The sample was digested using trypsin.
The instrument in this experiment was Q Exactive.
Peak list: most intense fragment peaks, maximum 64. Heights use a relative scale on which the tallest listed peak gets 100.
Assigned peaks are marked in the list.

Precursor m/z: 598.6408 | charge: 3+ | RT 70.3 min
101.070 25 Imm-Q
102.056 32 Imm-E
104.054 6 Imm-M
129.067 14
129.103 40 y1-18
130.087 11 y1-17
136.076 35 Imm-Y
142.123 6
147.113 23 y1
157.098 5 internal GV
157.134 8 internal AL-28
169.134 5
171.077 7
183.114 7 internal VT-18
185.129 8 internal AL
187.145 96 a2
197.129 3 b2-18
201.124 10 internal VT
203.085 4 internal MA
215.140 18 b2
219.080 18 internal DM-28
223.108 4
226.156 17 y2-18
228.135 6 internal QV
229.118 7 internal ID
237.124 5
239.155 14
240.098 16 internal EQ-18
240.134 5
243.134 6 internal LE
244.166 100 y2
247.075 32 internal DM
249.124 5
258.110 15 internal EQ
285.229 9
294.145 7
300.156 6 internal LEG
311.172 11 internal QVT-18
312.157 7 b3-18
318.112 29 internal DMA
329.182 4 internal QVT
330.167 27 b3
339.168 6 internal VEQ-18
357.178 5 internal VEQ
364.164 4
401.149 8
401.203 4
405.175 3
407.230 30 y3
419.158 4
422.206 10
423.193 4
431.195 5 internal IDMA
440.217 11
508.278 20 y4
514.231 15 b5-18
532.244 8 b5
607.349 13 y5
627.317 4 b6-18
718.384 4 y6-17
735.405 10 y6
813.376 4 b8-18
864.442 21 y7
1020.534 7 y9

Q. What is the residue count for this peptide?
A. Residue count: 16.

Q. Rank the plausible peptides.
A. TIDMALEGVEQVTYPK [near certain]

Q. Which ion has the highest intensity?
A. That's y2 at m/z 244.166, in other words the last 2 residues (PK), charge 1+.

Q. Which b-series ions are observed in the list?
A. b2, b3 and b5.

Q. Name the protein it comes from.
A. Pyruvate:ferredoxin (Flavodoxin) oxidoreductase (HMPREF9195_00206, A0AA87NRN2, Treponema medium), residues 611 to 626.